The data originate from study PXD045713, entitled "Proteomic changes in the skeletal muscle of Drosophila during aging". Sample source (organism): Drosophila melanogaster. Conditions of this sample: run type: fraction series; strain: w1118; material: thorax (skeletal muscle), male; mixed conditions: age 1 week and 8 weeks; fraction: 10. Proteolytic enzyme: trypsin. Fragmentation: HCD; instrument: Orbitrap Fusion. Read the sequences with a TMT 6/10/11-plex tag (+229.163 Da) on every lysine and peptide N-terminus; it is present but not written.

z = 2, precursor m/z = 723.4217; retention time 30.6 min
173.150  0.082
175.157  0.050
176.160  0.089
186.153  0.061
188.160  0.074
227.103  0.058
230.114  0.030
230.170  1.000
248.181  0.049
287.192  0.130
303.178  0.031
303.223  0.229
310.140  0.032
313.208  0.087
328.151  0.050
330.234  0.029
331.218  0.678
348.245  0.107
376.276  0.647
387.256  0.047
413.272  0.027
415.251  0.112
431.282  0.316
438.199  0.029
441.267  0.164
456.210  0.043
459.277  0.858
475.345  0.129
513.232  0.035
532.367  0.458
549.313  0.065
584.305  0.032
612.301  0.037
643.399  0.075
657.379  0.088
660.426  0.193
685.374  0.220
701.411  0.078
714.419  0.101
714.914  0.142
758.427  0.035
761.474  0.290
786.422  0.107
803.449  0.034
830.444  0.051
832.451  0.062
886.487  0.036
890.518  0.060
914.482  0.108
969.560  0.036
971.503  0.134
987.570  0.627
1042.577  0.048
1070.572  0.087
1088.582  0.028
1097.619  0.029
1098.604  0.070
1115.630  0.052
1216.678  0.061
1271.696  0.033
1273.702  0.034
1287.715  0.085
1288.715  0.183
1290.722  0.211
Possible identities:
1. TQPETQGVK (confidence 99%)
Formula: C57[13C]8H110N14[15N]2O20; Bonds covered: 8 of 8; Precursor neutral mass: 1444.829 Da; Order not fixed by the main ion series: none
Identified fragments: y_1 376.276; y_2 475.345; y_3 532.367; y_4 660.426; y_5 761.474; y_6 890.518; y_7 987.570; y_8 1115.630; b_1 331.218; b_2 459.277; b_4 685.374; b_5 786.422; b_6 914.482; b_7 971.503; b_8 1070.572; y_4-17 643.399; y_7-18 969.560; y_8-18 1097.619; y_8-17 1098.604; y_8-18^2+ 549.313; b_2-18 441.267; a_1 303.223; a_2 431.282; a_4 657.379; a_5 758.427; a_6 886.487; a_8 1042.577; precursor-18^2+ 714.419; precursor-17^2+ 714.914; internal PE 227.103; internal TQ 230.114; internal PET-18 310.140; internal PET 328.151; internal QPET 456.210; internal PETQG 513.232; internal PETQGV 612.301; tag ion 230.170